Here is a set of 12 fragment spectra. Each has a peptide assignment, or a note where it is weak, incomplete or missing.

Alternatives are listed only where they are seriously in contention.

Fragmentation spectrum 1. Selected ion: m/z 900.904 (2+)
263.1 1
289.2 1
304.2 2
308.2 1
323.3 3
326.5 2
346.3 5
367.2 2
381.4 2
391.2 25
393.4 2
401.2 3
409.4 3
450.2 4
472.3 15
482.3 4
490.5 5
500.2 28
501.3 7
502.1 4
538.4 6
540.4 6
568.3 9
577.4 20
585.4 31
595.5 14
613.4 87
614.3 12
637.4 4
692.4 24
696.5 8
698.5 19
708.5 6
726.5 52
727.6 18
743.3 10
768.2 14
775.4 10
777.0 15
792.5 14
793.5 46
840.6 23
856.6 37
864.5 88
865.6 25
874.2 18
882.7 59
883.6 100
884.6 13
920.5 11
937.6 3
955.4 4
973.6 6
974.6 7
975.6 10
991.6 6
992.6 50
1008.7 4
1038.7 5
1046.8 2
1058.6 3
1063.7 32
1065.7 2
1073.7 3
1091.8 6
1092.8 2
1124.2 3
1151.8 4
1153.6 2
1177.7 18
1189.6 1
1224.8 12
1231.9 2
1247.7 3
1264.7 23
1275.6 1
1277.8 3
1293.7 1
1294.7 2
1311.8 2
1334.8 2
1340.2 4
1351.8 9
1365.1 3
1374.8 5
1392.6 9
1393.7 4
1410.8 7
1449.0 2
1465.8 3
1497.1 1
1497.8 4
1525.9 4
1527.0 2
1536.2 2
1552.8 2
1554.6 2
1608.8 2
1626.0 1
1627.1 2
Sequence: FTSNSSNAQATDSVSER, probability 99%
Calculated monoisotopic mass: 1799.7922 Da | Matched intensity: 41% | Bonds covered: 14 of 16 | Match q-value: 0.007 | Precursor neutral mass: 1799.793 Da | Cleavage: one end was not made by the enzyme
Annotation: 864.5 y8; 992.6 y9; 793.5 y7; 1063.7 y10; 391.2 y3; 865.6 y8 13C; 692.4 y6; 1264.7 y12; 577.4 y5; 1177.7 y11; 472.3 y4-H2O; 777.0 y15(2+); 768.2 y15-H2O(2+); 792.5 b8-NH3; 1224.8 b12; 920.5 b9-NH3; 775.4 y7-H2O; 1351.8 y13; 1410.8 b14; 974.6 y9-H2O; 991.6 b10-NH3; 490.5 y4; 1497.8 b15; 450.2 b4; 1247.7 y12-NH3; 937.6 b9; 1465.8 y14; 1608.8 b16-H2O; 1293.7 b13-H2O

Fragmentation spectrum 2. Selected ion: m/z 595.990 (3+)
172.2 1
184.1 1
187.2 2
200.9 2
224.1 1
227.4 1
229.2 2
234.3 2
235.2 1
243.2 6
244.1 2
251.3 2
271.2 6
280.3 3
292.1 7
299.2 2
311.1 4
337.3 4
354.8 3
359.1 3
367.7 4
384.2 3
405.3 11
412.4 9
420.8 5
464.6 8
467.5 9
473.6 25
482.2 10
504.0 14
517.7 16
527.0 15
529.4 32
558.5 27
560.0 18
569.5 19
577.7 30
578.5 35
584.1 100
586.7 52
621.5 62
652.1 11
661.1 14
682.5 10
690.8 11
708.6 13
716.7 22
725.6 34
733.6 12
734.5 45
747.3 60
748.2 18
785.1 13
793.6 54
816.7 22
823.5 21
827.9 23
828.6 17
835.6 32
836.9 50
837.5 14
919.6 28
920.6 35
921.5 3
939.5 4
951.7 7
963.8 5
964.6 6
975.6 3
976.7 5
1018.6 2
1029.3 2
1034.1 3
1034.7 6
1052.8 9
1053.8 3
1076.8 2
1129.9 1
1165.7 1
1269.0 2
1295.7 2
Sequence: ISK(+8.01)EELDQTLTDLHK(+8.01), probability 99%
Calculated monoisotopic mass: 1784.9491 Da | Matched intensity: 50% | Bonds covered: 12 of 14 | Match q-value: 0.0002 | Precursor neutral mass: 1784.948 Da
Annotation: 621.5 y5; 793.6 y13(2+); 836.9 y14(2+); 734.5 y6; 578.5 b5-NH3; 725.6 y12(2+); 835.6 y7; 529.4 y13(3+); 558.5 y14(3+); 473.6 y8-H2O(2+); 816.7 b14(2+); 716.7 y12-H2O(2+) or y6-H2O; 823.5 b7; 527.0 b9(2+); 661.1 y11(2+); 708.6 b6; 405.3 y3; 652.1 y11-H2O(2+); 482.2 y8(2+); 682.5 b12-H2O(2+); 467.5 b8-H2O(2+); 412.4 b7(2+); 1052.8 b9; 292.1 y2; 951.7 b8; 963.8 y8; 337.3 b3; 1053.8 b9 13C; 1165.7 b10

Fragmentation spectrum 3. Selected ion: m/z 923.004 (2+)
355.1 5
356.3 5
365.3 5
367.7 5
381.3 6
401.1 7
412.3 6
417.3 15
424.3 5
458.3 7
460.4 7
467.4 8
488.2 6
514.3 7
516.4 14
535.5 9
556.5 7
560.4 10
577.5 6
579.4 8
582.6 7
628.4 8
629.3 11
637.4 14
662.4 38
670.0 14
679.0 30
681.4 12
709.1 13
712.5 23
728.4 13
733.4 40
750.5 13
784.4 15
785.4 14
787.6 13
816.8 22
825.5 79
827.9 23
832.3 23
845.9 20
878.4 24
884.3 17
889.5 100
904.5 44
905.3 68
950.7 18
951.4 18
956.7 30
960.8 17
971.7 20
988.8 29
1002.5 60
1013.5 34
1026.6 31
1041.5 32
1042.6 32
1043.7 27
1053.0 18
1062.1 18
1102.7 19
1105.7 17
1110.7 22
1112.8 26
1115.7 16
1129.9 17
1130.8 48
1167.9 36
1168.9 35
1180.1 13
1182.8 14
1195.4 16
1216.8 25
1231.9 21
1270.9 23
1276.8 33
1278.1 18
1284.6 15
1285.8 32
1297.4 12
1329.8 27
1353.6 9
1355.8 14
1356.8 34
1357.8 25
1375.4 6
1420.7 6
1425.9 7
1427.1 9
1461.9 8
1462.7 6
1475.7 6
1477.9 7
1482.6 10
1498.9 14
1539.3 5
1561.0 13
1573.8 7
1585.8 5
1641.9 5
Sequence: (+26.02)-FGADVITILGVAEDASIK, probability 90%
Calculated monoisotopic mass: 1843.9931 Da | Matched intensity: 31% | Bonds covered: 11 of 17 | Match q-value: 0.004 | Precursor neutral mass: 1843.993 Da
Annotation: 889.5 y9; 825.5 b8-H2O; 1002.5 y10; 733.4 y7; 662.4 y6; 1013.5 b10; 956.7 b9; 1329.8 y13; 1112.8 b11; 1216.8 y12; 832.3 y8; 712.5 b7-H2O; 1115.7 y11; 417.3 b4; 1498.9 b15; 516.4 b5; 629.3 b6; 488.2 a5; 1585.8 b16

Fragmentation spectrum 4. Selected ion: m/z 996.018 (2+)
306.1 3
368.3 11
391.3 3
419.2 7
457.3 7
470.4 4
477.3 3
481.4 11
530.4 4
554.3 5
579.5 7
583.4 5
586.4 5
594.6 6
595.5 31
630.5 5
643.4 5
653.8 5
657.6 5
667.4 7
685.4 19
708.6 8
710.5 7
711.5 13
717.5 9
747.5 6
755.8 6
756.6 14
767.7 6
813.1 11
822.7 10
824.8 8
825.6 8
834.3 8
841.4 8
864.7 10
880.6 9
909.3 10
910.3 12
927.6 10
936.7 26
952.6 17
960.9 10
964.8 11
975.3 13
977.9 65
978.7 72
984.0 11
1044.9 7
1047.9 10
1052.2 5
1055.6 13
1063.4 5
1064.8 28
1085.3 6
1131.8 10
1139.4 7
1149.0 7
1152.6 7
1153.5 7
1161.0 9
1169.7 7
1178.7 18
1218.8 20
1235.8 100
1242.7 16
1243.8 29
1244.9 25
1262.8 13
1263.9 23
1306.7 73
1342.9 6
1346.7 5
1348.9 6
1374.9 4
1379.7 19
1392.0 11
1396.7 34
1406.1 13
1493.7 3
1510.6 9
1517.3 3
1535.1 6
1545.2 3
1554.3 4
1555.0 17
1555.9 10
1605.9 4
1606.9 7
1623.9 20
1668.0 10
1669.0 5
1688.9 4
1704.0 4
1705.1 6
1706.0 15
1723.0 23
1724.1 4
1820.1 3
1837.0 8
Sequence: DLLDEVAGNQNNINLVNK(+8.01), probability 99%
Calculated monoisotopic mass: 1990.0211 Da | Matched intensity: 47% | Bonds covered: 15 of 17 | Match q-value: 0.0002 | Precursor neutral mass: 1990.021 Da
Annotation: 1235.8 y11; 1306.7 y12; 1396.7 b13; 595.5 y5; 1064.8 y9; 936.7 y8; 1723.0 b16; 1218.8 y11-NH3; 1623.9 b15; 1379.7 b13-NH3; 685.4 b6; 1178.7 y10; 1706.0 b16-NH3; 756.6 b7; 1055.6 b10; 368.3 y3; 481.4 y4; 822.7 y7; 927.6 b9; 708.6 y6; 1837.0 b17; 825.6 y15(2+); 1152.6 b11-NH3; 667.4 b6-H2O; 1169.7 b11; 1606.9 b15-NH3; 1153.5 b11-NH3 13C; 457.3 b4; 1705.1 b16-H2O; 586.4 b5; 657.6 a6; 1605.9 b15-H2O; 1724.1 b16 13C; 1820.1 b17-NH3; 1493.7 b14-NH3

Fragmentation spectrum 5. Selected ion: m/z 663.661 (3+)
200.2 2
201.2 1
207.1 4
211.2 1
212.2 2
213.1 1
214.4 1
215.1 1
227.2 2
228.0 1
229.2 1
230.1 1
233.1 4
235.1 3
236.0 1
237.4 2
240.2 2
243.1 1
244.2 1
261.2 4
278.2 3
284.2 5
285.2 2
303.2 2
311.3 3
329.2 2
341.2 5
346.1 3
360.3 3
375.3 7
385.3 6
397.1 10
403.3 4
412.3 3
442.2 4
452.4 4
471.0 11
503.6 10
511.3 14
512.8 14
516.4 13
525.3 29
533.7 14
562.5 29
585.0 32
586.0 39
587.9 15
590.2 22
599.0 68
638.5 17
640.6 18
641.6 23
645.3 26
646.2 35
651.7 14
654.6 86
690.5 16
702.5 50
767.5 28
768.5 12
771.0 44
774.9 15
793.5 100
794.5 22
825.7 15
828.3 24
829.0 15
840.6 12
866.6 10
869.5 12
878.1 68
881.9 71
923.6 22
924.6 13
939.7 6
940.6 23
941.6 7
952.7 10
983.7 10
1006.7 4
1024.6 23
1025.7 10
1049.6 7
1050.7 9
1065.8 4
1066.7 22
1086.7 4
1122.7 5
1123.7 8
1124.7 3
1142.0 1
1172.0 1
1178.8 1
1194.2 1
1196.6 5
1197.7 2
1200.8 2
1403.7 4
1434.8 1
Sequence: AYVDHPQTHFPLNEQGK(+8.01), probability 99%
Calculated monoisotopic mass: 1987.9632 Da | Matched intensity: 43% | Bonds covered: 7 of 16 | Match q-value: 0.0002 | Precursor neutral mass: 1987.961 Da
Annotation: 793.5 y7; 599.0 b10(2+); 878.1 y15(2+); 702.5 y12(2+); 771.0 y13(2+); 586.0 y15(3+); 525.3 b9(2+); 828.3 y14(2+); 940.6 y8; 590.2 y10(2+) or b10-H2O(2+); 794.5 y7 13C; 638.5 b11-H2O(2+); 825.7 b14(2+); 516.4 b9-H2O(2+); 471.0 y8(2+); 1049.6 b9; 941.6 y8 13C; 1196.6 b10; 1403.7 y12; 207.1 a2; 452.4 y4-NH3; 235.1 b2; 1197.7 b10 13C

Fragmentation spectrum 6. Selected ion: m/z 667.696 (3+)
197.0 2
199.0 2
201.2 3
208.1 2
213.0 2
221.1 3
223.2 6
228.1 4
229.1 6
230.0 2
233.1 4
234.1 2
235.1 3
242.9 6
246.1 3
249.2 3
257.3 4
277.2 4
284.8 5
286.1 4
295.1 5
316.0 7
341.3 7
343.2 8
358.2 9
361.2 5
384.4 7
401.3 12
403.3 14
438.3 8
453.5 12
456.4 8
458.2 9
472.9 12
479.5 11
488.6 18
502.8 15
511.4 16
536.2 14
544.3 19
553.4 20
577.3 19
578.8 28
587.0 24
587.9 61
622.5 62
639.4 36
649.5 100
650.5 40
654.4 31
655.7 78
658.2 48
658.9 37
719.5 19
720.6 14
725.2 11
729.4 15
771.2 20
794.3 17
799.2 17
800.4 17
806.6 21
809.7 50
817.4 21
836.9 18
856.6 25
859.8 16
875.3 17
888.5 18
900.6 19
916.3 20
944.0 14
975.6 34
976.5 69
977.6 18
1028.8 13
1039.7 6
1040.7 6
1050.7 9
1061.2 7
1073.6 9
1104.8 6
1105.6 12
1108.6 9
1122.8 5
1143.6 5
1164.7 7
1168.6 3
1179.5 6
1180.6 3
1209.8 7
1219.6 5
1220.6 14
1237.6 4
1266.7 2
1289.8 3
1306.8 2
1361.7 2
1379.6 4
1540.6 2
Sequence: AGSGVATLGLPDSPGVPEGIAK(+8.01), probability 40%; alternatively none of these, probability 60%
Precursor neutral mass: 2000.066 Da
Annotation: 622.5 y6; 587.9 y12(2+); 639.4 b8-H2O; 578.8 y12-H2O(2+); 806.6 y17-H2O(2+); 544.3 b7; 888.5 b20(2+); 875.3 y9; 794.3 b18-H2O(2+); 511.4 b12-H2O(2+); 729.4 y15(2+); 1108.6 b13-H2O; 438.3 y9(2+); 1039.7 b12; 361.2 y7(2+); 1379.6 b16; 208.1 y2-H2O

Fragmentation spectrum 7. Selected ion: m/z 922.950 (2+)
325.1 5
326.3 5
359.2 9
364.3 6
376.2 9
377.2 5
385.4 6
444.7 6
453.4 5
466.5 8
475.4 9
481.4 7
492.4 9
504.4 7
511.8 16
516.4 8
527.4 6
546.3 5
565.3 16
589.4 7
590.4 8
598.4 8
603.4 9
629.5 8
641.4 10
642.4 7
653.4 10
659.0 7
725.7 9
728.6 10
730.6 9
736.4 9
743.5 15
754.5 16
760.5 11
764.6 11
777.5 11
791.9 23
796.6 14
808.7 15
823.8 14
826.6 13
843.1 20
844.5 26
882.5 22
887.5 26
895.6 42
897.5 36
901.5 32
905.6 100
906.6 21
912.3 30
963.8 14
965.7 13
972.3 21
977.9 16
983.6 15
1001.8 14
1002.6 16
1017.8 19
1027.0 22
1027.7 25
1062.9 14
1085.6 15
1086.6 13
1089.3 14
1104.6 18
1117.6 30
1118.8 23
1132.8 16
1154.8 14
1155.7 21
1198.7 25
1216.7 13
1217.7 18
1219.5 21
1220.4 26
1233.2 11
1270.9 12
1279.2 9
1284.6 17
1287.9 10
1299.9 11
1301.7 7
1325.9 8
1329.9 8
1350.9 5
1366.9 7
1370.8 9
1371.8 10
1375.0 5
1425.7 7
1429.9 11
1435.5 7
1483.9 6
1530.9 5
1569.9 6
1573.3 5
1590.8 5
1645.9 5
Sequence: GMDIVIVTTANTDEEAR(+10.01), probability 50%; alternatively none of these, probability 50%
Precursor neutral mass: 1843.885 Da
Annotation: 1117.6 y10; 844.5 y7; 1198.7 b12-H2O or y11-H2O; 1118.8 y10 13C; 983.6 b10-H2O; 1216.7 b12 or y11; 728.6 b7; 730.6 y6; 629.5 b6 or y5; 516.4 b5; 385.4 y3

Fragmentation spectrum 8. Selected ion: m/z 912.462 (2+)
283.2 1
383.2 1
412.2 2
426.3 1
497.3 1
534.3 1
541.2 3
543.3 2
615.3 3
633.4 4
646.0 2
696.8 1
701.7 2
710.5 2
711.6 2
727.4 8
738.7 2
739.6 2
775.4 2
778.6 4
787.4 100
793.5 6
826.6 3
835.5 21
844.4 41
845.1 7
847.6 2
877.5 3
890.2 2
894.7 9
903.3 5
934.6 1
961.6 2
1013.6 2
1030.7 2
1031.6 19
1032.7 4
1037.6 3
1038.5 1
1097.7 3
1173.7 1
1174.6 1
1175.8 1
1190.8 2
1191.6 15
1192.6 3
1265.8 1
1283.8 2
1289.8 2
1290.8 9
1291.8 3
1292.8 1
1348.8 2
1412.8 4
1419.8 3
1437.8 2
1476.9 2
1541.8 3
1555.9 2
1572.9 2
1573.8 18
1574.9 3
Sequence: K(+8.01)NPGEVC(+57.02)PAK(+8.01)WEEGAK(+8.01), probability 99%
Calculated monoisotopic mass: 1822.9098 Da | Matched intensity: 79% | Bonds covered: 11 of 15 | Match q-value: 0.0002 | Precursor neutral mass: 1822.909 Da
Annotation: 787.4 y14(2+); 844.4 y15(2+); 835.5 b15(2+) or y15-H2O(2+); 1031.6 y9; 1573.8 y14; 1191.6 y10; 1290.8 y11; 727.4 y6; 793.5 b7; 633.4 b6; 778.6 y14-H2O(2+); 1412.8 b12; 1032.7 y9 13C; 1541.8 b13; 1097.7 b10; 1419.8 y12; 615.3 b6-H2O; 1574.9 y14 13C; 1291.8 y11 13C; 1192.6 y10 13C; 412.2 y4; 1013.6 y9-H2O; 1555.9 y14-H2O; 1476.9 y13; 775.4 b7-H2O; 961.6 b9; 1173.7 y10-H2O; 1265.8 b11-H2O

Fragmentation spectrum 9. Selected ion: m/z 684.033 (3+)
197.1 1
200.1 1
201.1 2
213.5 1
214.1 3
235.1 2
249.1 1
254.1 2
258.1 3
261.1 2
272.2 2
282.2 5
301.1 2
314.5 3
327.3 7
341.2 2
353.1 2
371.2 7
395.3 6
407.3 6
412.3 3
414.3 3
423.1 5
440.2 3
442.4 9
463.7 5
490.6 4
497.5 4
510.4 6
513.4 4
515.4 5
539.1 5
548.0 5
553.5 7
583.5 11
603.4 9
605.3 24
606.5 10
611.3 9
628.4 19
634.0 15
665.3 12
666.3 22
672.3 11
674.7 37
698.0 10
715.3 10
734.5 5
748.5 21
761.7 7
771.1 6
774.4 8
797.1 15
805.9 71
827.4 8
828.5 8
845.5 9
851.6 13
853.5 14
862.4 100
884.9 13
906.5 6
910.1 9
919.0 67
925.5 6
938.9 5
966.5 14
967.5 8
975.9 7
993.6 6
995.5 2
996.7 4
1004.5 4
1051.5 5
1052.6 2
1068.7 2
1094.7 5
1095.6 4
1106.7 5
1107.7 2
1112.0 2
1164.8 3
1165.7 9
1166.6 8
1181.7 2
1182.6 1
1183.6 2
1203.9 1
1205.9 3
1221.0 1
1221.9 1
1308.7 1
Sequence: SLNHILAEDIVATYDIPR(+10.01), probability 80%; alternatively none of these, probability 20%
Precursor neutral mass: 2049.077 Da
Annotation: 884.9 b16(2+); 603.4 b11(2+); 845.5 y7; 828.5 b15(2+) or y7-NH3; 827.4 y7-H2O; 774.4 y6; 510.4 y4; 395.3 y3; 993.6 b9; 925.5 y16(2+); 771.1 b14(2+); 1106.7 b10; 282.2 y2; 497.5 b9(2+); 201.1 b2; 1107.7 b10 13C

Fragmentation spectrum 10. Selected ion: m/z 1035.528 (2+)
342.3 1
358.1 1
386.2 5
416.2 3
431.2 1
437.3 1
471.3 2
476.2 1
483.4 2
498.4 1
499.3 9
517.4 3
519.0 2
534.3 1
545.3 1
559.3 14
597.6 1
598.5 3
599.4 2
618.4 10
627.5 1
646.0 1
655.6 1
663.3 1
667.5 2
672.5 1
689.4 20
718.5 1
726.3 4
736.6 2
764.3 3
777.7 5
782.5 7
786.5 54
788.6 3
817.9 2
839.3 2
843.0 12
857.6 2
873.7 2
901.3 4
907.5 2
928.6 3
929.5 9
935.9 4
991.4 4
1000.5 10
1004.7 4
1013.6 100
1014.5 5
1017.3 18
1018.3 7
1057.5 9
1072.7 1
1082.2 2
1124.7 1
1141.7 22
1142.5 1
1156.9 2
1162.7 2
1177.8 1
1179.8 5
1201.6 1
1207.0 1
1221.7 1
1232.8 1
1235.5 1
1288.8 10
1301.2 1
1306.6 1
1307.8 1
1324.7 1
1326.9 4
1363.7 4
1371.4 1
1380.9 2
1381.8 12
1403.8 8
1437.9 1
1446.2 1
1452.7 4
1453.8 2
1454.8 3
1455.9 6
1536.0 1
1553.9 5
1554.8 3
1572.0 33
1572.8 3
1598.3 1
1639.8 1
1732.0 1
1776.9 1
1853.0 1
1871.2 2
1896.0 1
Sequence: (+26.02)-TEELPADFQPQVATTQLR, probability 90%
Calculated monoisotopic mass: 2069.0429 Da | Matched intensity: 66% | Bonds covered: 12 of 17 | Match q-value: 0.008 | Precursor neutral mass: 2069.041 Da
Annotation: 1013.6 y9; 786.5 y14(2+); 1572.0 y14; 1141.7 y10; 689.4 y6; 1381.8 b12; 843.0 y15(2+); 1288.8 y11; 618.4 y5; 499.3 b4; 1057.5 b9; 929.5 b8; 1403.8 y12; 782.5 b7; 386.2 b3; 1014.5 y9 13C; 1452.7 b13; 1363.7 b12-H2O; 788.6 y7; 517.4 y4; 764.3 b7-H2O; 1572.8 y14 13C; 1453.8 b13 13C; 471.3 a4; 907.5 y16(2+); 1142.5 y10 13C; 1896.0 b17

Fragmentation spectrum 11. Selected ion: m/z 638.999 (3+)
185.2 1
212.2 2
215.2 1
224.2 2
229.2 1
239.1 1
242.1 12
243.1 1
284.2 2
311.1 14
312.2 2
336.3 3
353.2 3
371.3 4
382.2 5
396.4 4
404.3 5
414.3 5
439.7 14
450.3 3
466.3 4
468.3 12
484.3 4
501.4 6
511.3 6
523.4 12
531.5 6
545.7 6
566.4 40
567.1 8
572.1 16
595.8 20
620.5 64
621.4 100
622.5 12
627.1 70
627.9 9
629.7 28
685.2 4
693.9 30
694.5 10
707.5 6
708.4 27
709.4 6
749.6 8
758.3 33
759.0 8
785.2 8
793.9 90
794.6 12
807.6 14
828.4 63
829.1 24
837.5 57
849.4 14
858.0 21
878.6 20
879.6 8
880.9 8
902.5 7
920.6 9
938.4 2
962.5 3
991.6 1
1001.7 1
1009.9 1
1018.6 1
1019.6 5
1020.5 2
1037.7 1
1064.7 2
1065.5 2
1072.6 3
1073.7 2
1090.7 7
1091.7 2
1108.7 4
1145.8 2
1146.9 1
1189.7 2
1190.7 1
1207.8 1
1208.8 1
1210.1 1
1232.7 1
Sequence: EAQAEADK(+8.01)SVAVSNK(+8.01)ESK(+8.01), probability 99%
Calculated monoisotopic mass: 1913.9756 Da | Matched intensity: 52% | Bonds covered: 11 of 17 | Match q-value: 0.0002 | Precursor neutral mass: 1913.975 Da
Annotation: 621.4 y5; 793.9 y15(2+); 837.5 b16(2+); 758.3 y14(2+); 693.9 y13(2+); 708.4 y6; 858.0 y16(2+); 878.6 y8; 439.7 y8(2+) or y12(3+); 807.6 y7; 311.1 b3-H2O; 849.4 y16-NH3(2+) or y16-H2O(2+); 622.5 y5 13C; 242.1 y2; 920.6 b9-H2O; 880.9 b17(2+); 785.2 y15-H2O(2+); 749.6 y14-H2O(2+); 879.6 y8 13C; 709.4 y6 13C; 511.3 b5-H2O; 1019.6 b10-H2O; 404.3 y7(2+); 382.2 b4-H2O; 371.3 y3; 1108.7 b11; 353.2 y3-H2O; 1189.7 b12-H2O; 1190.7 b12-H2O 13C

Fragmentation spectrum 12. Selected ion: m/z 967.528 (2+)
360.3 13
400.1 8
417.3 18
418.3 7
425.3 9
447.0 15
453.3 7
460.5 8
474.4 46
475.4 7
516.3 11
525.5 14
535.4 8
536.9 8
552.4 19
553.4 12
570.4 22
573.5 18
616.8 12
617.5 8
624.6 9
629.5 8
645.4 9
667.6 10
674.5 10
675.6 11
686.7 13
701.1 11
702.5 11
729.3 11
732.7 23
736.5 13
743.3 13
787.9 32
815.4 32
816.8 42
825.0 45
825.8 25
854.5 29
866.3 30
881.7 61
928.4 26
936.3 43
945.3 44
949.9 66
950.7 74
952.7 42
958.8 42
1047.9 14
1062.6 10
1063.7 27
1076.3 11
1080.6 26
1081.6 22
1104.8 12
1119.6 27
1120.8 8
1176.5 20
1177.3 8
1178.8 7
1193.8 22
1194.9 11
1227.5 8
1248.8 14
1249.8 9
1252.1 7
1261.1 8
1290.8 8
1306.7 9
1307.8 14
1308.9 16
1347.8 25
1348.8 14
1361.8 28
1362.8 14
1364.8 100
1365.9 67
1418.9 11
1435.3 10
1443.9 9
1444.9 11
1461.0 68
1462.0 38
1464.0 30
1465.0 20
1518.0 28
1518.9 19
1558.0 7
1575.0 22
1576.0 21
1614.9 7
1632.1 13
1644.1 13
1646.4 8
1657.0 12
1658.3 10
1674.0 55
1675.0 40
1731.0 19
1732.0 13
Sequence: unidentified
Precursor neutral mass: 1933.041 Da

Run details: Biological source: Staphylococcus aureus subsp. aureus str. Newman. Digest: trypsin. The fragment scans are low resolution (about ±0.5 m/z).